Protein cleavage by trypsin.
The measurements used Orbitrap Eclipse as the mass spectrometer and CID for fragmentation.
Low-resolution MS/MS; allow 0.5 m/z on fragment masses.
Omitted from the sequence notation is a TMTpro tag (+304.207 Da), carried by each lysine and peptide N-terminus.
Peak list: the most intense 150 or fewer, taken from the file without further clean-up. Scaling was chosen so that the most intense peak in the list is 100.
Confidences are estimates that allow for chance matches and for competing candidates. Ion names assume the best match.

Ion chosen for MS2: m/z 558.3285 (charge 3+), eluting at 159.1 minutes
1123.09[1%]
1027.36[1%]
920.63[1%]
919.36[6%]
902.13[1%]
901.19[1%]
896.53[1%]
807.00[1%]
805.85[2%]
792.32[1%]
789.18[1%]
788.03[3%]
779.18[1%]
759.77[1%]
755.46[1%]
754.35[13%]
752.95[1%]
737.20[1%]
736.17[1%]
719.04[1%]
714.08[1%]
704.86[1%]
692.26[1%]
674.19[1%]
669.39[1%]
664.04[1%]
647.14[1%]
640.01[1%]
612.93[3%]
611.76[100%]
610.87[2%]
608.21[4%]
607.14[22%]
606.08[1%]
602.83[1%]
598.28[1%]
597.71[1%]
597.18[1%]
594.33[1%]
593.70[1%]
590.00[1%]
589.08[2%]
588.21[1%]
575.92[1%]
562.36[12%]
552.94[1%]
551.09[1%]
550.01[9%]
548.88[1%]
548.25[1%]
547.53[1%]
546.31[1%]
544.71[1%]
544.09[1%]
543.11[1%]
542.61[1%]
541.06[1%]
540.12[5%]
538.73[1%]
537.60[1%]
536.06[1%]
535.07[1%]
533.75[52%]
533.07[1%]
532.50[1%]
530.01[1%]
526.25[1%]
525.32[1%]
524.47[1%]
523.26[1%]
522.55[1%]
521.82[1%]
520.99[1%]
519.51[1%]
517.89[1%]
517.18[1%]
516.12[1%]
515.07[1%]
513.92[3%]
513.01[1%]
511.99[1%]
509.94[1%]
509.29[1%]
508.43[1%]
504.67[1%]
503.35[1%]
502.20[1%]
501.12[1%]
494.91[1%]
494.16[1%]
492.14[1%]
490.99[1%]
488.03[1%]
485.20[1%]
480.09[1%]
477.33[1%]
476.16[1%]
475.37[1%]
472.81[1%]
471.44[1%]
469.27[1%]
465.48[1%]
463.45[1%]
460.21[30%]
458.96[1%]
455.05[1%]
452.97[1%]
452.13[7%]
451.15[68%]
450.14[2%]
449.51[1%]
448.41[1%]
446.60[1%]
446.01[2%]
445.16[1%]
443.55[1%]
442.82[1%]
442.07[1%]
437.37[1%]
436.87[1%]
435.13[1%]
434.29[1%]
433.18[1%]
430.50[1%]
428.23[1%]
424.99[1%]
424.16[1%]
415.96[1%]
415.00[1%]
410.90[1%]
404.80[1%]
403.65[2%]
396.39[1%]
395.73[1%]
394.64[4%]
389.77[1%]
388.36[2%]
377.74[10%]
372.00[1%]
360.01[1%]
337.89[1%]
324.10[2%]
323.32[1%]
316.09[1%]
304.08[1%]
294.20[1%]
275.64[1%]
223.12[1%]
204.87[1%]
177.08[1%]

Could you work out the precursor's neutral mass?
The value is 1671.964 Da, the product of (m/z − 1.00728) and 3.

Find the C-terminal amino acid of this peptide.
Lysine, K.

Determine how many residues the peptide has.
Number of residues: 10.

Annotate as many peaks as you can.
- y1 +K, 451.15
- y3 +GV, 607.14
- y4 +F, 754.35
- y4++, 377.74
- b5++, 403.65
- b6 +I, 919.36
- b6++, 460.21
- b7++ +F, 533.75
- b8++ +G, 562.36
- b9++ +V, 611.76
- b5-H2O++, 394.64
- y1 iso1, 452.13
- y3 iso1, 608.21
- y4 iso1, 755.46

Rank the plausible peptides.
DAVESIFGVK
Probability correct: 99%

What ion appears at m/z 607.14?
The ion observed at m/z 607.14 is y3. It represents the last 3 residues (GVK), charge 1+.

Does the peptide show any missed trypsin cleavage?
Missed sites: 0.

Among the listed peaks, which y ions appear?
y1, y3 and y4.

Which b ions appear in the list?
b5, b6, b7, b8 and b9.